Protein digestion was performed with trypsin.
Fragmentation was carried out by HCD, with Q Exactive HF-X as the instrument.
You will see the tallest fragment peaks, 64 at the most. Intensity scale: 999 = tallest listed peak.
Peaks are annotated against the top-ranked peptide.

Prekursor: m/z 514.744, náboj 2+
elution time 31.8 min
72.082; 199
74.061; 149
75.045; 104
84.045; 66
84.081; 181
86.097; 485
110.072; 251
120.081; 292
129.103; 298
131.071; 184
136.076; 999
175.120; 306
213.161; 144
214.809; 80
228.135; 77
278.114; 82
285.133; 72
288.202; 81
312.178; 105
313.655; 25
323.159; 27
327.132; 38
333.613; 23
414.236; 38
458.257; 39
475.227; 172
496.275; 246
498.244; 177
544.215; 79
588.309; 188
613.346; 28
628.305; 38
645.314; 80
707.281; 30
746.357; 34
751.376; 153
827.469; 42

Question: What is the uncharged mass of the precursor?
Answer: Result 1027.473 Da; calc: (m/z − 1.00728) × 2.

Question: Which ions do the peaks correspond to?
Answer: immonium E-H2O = 84.05, immonium L/I = 86.10, immonium Y = 136.08, y1 = 175.12, internal IN = 228.14, b3 = 278.11, internal YY = 327.13, y4 = 475.23, y5 = 588.31, y6 = 751.38

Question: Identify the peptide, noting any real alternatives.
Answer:
- GGYYINEGR (very high, 98%)
Probable second peptide in the scan: HFDGSYSTFGEHR/3 at m/z 513.89, with b2 = 285.13, y2 = 312.18, y4 = 498.24, b5 = 544.22, y5 = 645.31, b6 = 707.28, y6 = 746.36